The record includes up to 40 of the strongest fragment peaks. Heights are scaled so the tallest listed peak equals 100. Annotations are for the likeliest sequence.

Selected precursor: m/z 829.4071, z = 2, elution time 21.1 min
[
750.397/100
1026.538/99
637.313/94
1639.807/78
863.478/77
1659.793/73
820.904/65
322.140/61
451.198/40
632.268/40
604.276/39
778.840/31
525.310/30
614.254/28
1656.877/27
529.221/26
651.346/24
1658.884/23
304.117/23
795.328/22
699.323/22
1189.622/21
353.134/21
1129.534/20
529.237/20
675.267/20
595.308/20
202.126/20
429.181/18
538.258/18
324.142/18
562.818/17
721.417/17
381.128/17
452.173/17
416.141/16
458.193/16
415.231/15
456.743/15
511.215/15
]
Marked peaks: y6 at 637.313 | y7 at 750.397 | y8 at 863.478 | y9 at 1026.538 | y10 at 1189.622 | y10(2+) at 595.308 | b3 at 322.140 | b5 at 632.268 | b6 at 795.328 | b4-H2O at 451.198 | b5-H2O at 614.254 | a5 at 604.276 | p-NH3(2+) at 820.904
Match: YASFYYLLNTTSSK (90%)
Modifications: none
Chemical formula: C78H112N16O24
Error: -2.3 ppm
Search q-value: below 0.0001
Protein's organism: Saccharomyces cerevisiae
Neutral mass: 1656.800 Da

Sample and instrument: Material from Saccharomyces cerevisiae was analysed. Sample details: strain: BY4741; material: isolated vacuoles; genotype: vps35 deletion; time: stationary phase. Enzyme used for proteolysis: trypsin. The instrument in this experiment was timsTOF Pro.